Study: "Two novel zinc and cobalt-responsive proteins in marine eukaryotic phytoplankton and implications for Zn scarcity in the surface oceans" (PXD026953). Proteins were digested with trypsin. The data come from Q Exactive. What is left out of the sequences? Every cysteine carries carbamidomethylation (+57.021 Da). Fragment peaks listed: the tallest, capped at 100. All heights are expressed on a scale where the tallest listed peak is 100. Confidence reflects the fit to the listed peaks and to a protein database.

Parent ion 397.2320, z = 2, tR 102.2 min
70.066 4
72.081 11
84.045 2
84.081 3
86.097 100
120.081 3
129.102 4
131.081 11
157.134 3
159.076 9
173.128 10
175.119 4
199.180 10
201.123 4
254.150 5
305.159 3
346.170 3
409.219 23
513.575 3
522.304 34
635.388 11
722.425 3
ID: ASIISFR
Match confidence: probable, 95%
Mods: none
Calculated mass: 792.4494 Da
Mass error: +0.1 ppm
Bonds covered: 5 of 6
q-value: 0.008
Precursor neutral mass: 792.449 Da
Identified fragments: 86.097 imm(L/I); 120.081 imm(F); 131.081 a2; 159.076 b2; 173.128 int. SI-CO; 175.119 y1; 201.123 int. SI; 254.150 b3-H2O; 305.159 y2-NH3; 409.219 y3; 522.304 y4; 635.388 y5; 722.425 y6